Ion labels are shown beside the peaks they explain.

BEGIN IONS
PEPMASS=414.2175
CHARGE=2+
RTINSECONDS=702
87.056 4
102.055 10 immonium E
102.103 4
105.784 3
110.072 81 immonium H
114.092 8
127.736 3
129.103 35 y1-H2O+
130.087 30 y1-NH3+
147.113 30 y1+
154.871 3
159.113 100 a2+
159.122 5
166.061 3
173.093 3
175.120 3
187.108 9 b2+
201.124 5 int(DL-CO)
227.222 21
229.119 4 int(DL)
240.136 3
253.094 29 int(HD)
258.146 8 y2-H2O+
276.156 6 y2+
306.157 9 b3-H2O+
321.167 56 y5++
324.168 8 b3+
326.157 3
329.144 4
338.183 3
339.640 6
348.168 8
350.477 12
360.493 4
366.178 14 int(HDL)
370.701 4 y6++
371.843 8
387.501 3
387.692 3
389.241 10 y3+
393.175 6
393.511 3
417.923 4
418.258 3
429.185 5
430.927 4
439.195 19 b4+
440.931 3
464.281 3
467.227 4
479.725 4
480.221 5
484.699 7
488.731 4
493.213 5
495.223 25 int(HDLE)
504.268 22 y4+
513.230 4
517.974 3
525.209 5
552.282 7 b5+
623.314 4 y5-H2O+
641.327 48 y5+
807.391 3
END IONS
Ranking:
  SVHDLEK (99%)
PTMs: none | Molecular formula: C35H58N10O13 | Explained intensity: 75% | Source protein: Myosin-9 isoform X1 (myh9b, A0AC58J082) | Organism: Danio rerio | Observed mass: 826.420 Da | Order not fixed by the main ion series: none

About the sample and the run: Derived from Danio rerio. Protein cleavage by trypsin. The spectra were recorded with HCD fragmentation.